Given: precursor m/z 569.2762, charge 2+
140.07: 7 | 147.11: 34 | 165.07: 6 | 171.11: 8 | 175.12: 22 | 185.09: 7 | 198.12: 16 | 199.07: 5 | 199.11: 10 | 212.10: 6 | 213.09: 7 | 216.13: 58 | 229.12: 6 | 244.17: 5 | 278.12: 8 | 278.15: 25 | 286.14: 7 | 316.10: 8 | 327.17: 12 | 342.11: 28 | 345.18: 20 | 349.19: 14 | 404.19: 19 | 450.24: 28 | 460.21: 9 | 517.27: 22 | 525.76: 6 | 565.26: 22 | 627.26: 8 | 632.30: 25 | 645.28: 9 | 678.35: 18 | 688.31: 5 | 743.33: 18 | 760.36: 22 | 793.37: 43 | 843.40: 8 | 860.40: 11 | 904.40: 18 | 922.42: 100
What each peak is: 147.11 -> y1 +K, 278.15 -> y2 +M, 349.19 -> y3 +A, 450.24 -> y4 +T, 565.26 -> y5 +D, 678.35 -> y6 +I, 793.37 -> y7 +D, 922.42 -> y8 +E, 525.76 -> y9 2+ +K, 216.13 -> b2 +SK, 345.18 -> b3 +E, 460.21 -> b4 +D, 688.31 -> b6 +ID, 860.40 -> b8 +TA, 904.40 -> y8-H2O, 198.12 -> b2-H2O, 199.11 -> b2-NH3, 327.17 -> b3-H2O, 229.12 -> internal DI
Potential peptides:
1) SKEDIDTAMK, 99%
Mods: none | Precursor neutral mass: 1136.538 Da | Termini: one end was not made by the enzyme | Order taken from the database: none

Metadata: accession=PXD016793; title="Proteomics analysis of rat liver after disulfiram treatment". The origin of the sample is Rattus norvegicus. The sample: strain: Sprague-Dawley; material: liver; treatment: disulfiram; dose: 100 mg/kg body weight; medium: standard diet; time: 12 weeks. The protein sample was treated with trypsin for digestion. Precursors were fragmented using HCD; instrument: Q Exactive.